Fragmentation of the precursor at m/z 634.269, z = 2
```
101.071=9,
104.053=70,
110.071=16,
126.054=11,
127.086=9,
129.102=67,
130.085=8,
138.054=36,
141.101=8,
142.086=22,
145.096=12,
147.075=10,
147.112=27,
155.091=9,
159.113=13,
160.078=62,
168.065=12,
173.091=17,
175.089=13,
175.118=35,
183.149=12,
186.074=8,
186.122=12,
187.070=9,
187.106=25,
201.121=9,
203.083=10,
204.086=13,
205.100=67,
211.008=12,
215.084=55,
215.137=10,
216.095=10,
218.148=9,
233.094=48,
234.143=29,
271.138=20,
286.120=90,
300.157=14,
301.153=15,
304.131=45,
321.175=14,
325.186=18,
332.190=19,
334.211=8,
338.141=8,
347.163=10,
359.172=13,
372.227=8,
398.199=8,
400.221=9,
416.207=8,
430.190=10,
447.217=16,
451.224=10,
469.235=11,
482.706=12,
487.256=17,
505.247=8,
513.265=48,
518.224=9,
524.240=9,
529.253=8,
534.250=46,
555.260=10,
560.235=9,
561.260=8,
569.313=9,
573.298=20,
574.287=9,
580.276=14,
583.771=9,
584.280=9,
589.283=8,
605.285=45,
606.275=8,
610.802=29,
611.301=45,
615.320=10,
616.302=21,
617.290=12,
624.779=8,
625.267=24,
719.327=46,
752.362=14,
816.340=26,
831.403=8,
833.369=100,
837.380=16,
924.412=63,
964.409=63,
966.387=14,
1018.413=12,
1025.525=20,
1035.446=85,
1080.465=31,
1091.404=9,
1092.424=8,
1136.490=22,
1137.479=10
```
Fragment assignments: 147.11 [y1]; 218.15 [y2]; 332.19 [y3]; 447.22 [y4]; 534.25 [y5]; 605.29 [y6]; 719.33 [y7]; 833.37 [y8]; 964.41 [y9]; 482.71 [y9++]; 1035.45 [y10]; 518.22 [y10++]; 1136.49 [y11]; 233.09 [b2]; 304.13 [b3]; 129.10 [y1-H2O]; 130.09 [y1-NH3]; 201.12 [y2-NH3]; 430.19 [y4-NH3]; 816.34 [y8-NH3]; 1018.41 [y10-NH3]; 560.24 [y11-NH3++]; 215.08 [b2-H2O]; 286.12 [b3-H2O]; 205.10 [a2]; 625.27 [parent-H2O++]; 145.10 [int TA-CO]; 173.09 [int TA]; 175.09 [int AM-CO]; 203.08 [int AM]; 104.05 [immonium M]
Candidate: MTAMNNASDNAK 0.99
Mods: none
Formula: C48H82N16O20S2
Explained intensity: 50%
Bonds covered: 11 of 11
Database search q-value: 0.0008
Neutral mass: 1266.523 Da
Stretches of unproven order: none

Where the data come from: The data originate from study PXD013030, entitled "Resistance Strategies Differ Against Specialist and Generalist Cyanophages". The sample: organism: Synechococcus; treatment: cyanophage infection. Protein digestion was performed with trypsin. Fragmentation was carried out by HCD, with Q Exactive as the instrument.